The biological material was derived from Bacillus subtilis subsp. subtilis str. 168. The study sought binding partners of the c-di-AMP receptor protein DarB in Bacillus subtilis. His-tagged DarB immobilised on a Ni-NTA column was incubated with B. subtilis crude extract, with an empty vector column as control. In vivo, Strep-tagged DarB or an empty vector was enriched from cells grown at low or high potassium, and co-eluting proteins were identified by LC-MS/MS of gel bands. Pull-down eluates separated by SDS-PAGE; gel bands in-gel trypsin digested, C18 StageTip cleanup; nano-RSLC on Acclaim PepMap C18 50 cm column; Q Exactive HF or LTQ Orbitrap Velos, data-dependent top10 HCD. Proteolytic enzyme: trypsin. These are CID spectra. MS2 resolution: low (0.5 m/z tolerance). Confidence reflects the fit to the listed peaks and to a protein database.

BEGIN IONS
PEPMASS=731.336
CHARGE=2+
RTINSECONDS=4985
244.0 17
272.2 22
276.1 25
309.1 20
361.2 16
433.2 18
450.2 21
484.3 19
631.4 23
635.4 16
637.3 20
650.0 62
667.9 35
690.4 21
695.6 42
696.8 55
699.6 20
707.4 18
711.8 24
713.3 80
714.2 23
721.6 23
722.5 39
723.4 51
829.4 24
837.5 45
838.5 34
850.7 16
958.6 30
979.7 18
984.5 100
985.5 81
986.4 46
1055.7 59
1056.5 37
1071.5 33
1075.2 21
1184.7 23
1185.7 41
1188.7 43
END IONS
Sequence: YN[Deamidated]GAAFDSAFIER
How sure: 75%
Annotation: 984.5 = y8; 650.0 = y12^2; 1055.7 = y9; 837.5 = y7; 1056.5 = y9 iso1; 450.2 = a5; 635.4 = y5